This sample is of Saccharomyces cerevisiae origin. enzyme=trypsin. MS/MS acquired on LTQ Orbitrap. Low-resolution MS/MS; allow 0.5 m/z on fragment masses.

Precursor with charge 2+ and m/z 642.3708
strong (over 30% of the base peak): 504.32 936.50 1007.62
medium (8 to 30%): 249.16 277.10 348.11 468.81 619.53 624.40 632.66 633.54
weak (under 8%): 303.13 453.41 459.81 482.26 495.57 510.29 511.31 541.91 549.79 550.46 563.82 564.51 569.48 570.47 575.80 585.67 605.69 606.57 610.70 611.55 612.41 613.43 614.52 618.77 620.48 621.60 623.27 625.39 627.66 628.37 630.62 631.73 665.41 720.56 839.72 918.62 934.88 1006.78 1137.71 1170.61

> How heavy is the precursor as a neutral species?
1282.727 Da, calculated as (m/z − 1.00728) × 2.

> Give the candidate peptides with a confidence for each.
IYAPLTPFVEK[Label:13C(6)]
Confidence: confident
Other possibilities: none in contention

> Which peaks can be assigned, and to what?
936.50 (y8), 468.81 (y8++), 1007.62 (y9), 504.32 (y9++), 277.10 (b2), 348.11 (b3), 510.29 (y4-H2O), 459.81 (y8-H2O++), 249.16 (a2), 633.54 (prec-H2O++)

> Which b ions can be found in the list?
b2 and b3.